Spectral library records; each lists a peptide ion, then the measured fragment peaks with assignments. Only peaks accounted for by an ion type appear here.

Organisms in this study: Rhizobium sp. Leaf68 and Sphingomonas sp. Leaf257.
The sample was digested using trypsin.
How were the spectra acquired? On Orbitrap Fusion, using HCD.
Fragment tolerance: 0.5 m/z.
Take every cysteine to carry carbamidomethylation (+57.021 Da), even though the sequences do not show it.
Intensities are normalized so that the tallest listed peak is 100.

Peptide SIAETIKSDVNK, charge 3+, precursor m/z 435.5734
```text
129.10 27 y1-H2O
147.06 10 y1
173.08 100 a2
201.08 19 b2
261.19 8 y2
360.29 6 y3
452.80 8 y8²⁺
508.28 5 y9-H2O²⁺
517.31 5 y9²⁺
552.94 21 y10²⁺
562.25 12 y5
690.40 16 y6
904.55 6 y8
```
Match confidence: 99%

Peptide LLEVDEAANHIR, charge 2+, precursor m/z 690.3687
```text
175.17 24 y1
199.17 100 a2
227.18 77 b2
288.28 13 y2
356.18 61 b3
425.24 11 y3
512.80 16 y9²⁺
539.29 24 y4
568.37 37 y10-H2O²⁺
577.33 39 y10²⁺
610.38 43 y5
633.89 15 y11²⁺
810.42 43 y7
925.51 97 y8
926.46 25 y8 iso1
1024.48 43 y9
1153.59 11 y10
```
Match confidence: 99%

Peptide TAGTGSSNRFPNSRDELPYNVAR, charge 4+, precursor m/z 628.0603
```text
145.06 21 a2
173.01 7 b2
679.25 2 y17³⁺
719.47 3 y6
727.27 18 y19³⁺
761.01 13 y20³⁺
779.90 100 y21³⁺
803.80 22 y22³⁺
```
Match confidence: 99%

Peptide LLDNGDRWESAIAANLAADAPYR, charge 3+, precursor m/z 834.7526
```text
199.20 16 a2
435.28 39 y3
438.86 24 y8²⁺
506.28 95 y4
507.34 20 y4 iso1
620.42 32 b11-H2O²⁺
621.33 45 y5
629.52 47 b11²⁺
650.08 11 y13-H2O²⁺
685.89 15 b12²⁺
692.37 61 y6
693.39 22 y6 iso1
721.50 19 b13²⁺
757.03 21 b14²⁺
763.41 98 y7
764.38 35 y7 iso1
814.00 13 b15²⁺
870.59 31 b16²⁺
876.48 100 y8
877.48 45 y8 iso1
990.52 36 y9
```
Match confidence: 99%